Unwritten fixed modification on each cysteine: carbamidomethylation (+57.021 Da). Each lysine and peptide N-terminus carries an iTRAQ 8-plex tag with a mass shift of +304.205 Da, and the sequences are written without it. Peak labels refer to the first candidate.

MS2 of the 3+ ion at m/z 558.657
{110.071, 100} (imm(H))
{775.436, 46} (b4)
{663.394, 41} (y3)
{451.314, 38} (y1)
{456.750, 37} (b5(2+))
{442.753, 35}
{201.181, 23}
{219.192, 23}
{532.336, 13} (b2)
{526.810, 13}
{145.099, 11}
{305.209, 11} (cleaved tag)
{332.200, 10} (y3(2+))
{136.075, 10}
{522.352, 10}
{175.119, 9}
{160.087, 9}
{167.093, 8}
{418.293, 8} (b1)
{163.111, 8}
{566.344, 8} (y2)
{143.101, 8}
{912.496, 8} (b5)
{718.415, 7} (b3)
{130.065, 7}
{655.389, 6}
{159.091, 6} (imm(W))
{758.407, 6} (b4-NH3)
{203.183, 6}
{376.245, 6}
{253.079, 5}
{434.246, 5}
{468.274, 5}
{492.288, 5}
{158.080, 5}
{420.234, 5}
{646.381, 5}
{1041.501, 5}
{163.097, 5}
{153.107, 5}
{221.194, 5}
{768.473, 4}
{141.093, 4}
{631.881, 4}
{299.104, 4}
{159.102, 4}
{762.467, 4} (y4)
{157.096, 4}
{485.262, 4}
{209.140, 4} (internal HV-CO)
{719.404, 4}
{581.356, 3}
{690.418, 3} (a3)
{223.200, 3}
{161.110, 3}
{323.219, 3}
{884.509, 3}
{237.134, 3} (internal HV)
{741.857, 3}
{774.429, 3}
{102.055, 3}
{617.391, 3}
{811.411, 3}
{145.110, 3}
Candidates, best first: {"LNWGHVPDK": "firm"}
Modified residues: only the fixed ones
Chemical formula: C63[13C]14H120N20[15N]2O19
Bond coverage: 8 of 8
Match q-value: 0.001
Taxon: Penaeus vannamei
Neutral mass: 1672.949 Da

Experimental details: Biological source: Penaeus vannamei. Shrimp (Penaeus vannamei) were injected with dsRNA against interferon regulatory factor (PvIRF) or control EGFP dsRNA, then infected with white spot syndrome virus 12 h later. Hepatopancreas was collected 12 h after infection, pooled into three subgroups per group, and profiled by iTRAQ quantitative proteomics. Recorded for this sample: material: hepatopancreas; treatment: white spot syndrome virus infection; time: 12 h post infection. The digestion used trypsin. Instrument used: Q Exactive HF.